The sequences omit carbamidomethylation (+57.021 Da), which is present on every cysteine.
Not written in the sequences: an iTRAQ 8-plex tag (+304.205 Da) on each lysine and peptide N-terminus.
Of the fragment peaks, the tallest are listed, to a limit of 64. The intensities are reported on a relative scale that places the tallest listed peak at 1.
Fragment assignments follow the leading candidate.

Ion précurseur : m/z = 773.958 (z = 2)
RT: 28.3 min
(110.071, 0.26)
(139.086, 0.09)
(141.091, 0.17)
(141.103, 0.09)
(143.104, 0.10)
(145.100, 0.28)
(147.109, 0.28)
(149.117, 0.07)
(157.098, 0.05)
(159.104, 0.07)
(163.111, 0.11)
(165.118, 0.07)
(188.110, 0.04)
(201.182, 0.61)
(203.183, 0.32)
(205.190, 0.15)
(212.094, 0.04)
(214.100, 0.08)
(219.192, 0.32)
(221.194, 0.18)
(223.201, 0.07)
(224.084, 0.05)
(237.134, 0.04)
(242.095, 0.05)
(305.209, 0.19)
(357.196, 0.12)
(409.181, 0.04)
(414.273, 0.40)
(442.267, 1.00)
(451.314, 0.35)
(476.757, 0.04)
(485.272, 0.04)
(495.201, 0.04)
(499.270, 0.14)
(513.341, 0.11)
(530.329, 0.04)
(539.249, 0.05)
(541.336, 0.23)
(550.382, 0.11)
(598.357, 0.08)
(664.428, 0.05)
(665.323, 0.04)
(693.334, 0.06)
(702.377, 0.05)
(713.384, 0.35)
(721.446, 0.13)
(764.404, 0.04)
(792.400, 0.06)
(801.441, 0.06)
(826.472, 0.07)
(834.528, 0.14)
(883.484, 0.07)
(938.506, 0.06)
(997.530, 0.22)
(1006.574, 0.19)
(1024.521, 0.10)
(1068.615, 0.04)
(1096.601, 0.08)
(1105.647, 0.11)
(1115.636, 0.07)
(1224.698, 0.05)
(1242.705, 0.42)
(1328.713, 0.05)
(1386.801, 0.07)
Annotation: 451.314 [y1], 550.382 [y2], 664.428 [y3], 721.446 [y4], 834.528 [y5], 1006.574 [y7], 1105.647 [y8], 442.267 [b1], 541.336 [b2], 598.357 [b3], 713.384 [b4], 357.196 [b4(2+)], 826.472 [b5], 883.484 [b6], 997.530 [b7], 499.270 [b7(2+)], 1096.601 [b8], 414.273 [a1], 513.341 [a2], 157.098 [VG internal], 110.071 [imm. H], 305.209 [whole tag]
Putative peptide: HVGDLGNVK (prob. 0.99)
Chemical formula: C54[13C]14H115N19[15N]2O19
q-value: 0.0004
Observed mass: 1545.901 Da
Residues whose order the peaks leave open: none

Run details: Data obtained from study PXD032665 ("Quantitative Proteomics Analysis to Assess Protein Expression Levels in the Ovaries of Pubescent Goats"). Sample origin: Capra hircus. Enzyme used for proteolysis: trypsin. Data acquired on Q Exactive HF.